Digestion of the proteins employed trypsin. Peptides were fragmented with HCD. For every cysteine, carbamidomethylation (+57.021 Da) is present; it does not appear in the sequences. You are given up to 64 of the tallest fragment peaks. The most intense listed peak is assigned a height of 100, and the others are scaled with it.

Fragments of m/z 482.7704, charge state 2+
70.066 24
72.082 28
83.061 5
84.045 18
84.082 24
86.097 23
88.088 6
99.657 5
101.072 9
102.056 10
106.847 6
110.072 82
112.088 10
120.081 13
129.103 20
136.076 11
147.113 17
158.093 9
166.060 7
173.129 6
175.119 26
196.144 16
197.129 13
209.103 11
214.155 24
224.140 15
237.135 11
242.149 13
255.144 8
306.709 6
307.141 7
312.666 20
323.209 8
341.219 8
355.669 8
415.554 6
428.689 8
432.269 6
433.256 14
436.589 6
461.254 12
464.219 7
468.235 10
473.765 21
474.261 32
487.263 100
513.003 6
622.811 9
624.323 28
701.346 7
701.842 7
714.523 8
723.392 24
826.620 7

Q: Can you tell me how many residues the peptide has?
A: Residue count: 9.

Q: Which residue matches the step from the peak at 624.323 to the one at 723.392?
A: The difference is 99.069, which corresponds to valine (V), residue mass 99.068.

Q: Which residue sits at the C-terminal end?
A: Arginine [R].

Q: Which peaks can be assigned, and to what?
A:
immonium P	70.066
immonium V	72.082
immonium Q-NH3	84.045
immonium L/I	86.097
a1	101.072
immonium H	110.072
immonium R-NH3	112.088
y1-NH3	158.093
y1	175.119
a2	214.155
b2-H2O	224.140
internal VH	237.135
b2	242.149
y6(2+)	312.666
b3-H2O	323.209
b3	341.219
b4-NH3	461.254
parent-H2O(2+)	473.765
parent-NH3(2+)	474.261
y5	487.263
y6	624.323
y7	723.392

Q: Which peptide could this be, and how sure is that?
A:
#1 QLVHPASGR: 0.95

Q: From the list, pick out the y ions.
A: y1, y5, y6 and y7.

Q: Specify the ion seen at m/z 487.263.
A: m/z 487.263 is identified as y5, representing the last 5 residues (PASGR), charge 1+.

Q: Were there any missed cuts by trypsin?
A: None.

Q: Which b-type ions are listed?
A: b2 and b3.